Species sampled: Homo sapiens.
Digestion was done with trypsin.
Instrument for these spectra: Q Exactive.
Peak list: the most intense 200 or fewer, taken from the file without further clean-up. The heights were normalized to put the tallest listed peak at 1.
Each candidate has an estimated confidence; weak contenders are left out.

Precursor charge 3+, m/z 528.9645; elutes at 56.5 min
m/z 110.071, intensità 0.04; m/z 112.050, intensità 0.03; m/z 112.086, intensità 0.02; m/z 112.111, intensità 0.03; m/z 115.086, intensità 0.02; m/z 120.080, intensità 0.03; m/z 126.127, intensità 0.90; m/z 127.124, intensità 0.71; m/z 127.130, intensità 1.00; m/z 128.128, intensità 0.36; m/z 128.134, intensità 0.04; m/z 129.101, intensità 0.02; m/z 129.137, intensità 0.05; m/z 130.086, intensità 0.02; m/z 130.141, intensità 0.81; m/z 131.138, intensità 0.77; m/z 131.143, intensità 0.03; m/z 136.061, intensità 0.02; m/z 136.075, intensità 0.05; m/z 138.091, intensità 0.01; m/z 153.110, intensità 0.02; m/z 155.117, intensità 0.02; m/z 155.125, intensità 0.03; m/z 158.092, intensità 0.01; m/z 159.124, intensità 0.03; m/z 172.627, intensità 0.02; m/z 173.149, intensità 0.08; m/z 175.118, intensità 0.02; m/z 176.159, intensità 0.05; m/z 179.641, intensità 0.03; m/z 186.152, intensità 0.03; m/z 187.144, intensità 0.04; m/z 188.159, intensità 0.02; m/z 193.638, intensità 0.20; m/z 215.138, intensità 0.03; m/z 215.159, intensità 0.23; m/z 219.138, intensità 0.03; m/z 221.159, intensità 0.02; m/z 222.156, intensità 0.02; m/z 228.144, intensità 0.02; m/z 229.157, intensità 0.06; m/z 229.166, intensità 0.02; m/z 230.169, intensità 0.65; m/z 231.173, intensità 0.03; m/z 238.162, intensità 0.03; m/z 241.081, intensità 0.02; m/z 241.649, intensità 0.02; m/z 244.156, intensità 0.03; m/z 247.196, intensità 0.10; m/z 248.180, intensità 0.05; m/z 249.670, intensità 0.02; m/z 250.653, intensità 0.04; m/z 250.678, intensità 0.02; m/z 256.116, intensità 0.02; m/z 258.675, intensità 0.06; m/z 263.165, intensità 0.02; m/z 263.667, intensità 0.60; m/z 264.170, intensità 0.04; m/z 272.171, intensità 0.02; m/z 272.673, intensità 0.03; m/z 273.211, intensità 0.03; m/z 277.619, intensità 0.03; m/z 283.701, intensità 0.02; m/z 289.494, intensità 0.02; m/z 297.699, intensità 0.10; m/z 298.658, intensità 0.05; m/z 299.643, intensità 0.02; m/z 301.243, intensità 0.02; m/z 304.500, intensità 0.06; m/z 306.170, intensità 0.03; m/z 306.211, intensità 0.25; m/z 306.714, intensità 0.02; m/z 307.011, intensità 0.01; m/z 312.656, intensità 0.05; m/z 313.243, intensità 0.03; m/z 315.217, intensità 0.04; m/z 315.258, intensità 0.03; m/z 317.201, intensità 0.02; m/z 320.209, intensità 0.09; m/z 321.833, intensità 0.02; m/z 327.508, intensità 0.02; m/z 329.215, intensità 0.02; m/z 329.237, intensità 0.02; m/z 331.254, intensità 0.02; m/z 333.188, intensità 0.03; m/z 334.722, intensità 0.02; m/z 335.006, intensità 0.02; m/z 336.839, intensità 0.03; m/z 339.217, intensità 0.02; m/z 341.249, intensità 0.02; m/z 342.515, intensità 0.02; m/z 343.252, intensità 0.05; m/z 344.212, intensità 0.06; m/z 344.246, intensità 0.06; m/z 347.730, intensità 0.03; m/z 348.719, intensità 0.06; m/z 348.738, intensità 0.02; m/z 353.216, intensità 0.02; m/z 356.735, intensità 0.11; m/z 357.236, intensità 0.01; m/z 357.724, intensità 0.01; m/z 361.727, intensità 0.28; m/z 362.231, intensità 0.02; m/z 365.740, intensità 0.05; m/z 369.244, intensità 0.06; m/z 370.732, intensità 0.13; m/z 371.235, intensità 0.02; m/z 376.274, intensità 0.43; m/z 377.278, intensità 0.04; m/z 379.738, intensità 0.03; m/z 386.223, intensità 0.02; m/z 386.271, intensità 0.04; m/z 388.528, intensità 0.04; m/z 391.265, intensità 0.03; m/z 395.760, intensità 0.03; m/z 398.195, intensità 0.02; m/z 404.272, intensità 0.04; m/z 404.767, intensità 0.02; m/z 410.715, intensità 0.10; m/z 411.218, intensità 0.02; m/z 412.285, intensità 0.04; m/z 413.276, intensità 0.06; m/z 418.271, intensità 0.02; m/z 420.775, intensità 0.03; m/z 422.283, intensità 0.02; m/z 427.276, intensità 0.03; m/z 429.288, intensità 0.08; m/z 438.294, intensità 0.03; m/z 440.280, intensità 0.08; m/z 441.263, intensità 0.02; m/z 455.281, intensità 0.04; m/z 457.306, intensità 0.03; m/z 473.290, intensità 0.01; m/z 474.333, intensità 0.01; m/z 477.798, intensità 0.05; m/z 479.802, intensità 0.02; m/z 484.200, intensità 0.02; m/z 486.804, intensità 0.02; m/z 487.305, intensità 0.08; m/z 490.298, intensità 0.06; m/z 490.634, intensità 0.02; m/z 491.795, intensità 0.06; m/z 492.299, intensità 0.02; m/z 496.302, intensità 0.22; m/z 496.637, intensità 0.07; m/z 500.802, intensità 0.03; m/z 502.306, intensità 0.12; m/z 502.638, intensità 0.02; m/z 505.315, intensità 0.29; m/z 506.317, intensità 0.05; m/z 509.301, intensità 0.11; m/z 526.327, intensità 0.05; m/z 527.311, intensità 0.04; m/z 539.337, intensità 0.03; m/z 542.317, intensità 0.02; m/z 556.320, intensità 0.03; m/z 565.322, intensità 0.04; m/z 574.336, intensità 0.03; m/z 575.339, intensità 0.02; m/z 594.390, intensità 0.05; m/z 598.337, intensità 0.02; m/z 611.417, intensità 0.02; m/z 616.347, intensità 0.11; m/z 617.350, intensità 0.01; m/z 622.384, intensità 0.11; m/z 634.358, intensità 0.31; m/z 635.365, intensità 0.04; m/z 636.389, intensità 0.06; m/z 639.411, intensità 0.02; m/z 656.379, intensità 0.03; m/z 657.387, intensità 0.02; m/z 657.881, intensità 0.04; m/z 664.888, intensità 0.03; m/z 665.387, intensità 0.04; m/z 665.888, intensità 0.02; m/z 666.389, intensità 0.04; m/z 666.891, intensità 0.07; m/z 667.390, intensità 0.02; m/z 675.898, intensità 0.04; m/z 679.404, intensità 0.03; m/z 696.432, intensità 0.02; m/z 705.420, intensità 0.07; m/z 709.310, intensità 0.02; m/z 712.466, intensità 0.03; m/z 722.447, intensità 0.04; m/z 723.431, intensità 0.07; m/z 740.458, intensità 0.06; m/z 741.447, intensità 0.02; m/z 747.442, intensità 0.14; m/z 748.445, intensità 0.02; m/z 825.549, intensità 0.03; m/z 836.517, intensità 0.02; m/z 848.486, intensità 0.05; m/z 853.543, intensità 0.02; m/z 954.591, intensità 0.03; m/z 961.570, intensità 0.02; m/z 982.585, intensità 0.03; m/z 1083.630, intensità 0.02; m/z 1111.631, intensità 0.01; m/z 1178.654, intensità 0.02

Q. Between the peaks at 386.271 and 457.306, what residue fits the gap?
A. The peaks are 71.035 apart, matching alanine (A) with residue mass 71.037.

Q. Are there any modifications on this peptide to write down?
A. Yes, the peptide has a TMT 6/10/11-plex tag on the N-terminus, phosphorylation on S3 and a TMT 6/10/11-plex tag on K9.

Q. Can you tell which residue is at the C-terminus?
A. Lysine (K).

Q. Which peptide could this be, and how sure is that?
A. [+229.1629]-RAS[+79.9663]LTLEEK[+229.1629] (0.99)

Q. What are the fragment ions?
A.
376.274 y1
505.315 y2
634.358 y3
747.442 y4
848.486 y5
961.570 y6
386.271 b1
193.638 b1++
457.306 b2
229.157 b2++
312.656 b3++
487.305 y2-H2O
244.156 y2-H2O++
616.347 y3-H2O
440.280 b2-NH3
526.327 b3-H3PO4
263.667 b3-H3PO4++
639.411 b4-H3PO4
320.209 b4-H3PO4++
740.458 b5-H3PO4
370.732 b5-H3PO4++
410.715 b5-H2O++
853.543 b6-H3PO4
427.276 b6-H3PO4++
982.585 b7-H3PO4
491.795 b7-H3PO4++
1111.631 b8-H3PO4
556.320 b8-H3PO4++
496.302 parent-H3PO4+++
187.144 int LT-CO
215.138 int LT
112.086 R-NH3 immonium
230.169 tag ion
126.127 reporter ion
127.124 reporter ion
127.130 reporter ion
128.128 reporter ion
128.134 reporter ion
129.137 reporter ion
130.141 reporter ion
131.138 reporter ion
131.143 reporter ion
231.173 tag ion isotope
264.170 b3-H3PO4++ isotope
371.235 b5-H3PO4++ isotope
377.278 y1 isotope
411.218 b5-H2O++ isotope
492.299 b7-H3PO4++ isotope
496.637 parent-H3PO4+++ isotope
506.317 y2 isotope
617.350 y3-H2O isotope
635.365 y3 isotope
748.445 y4 isotope

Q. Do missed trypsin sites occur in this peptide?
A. The number of missed sites is 1: after R1.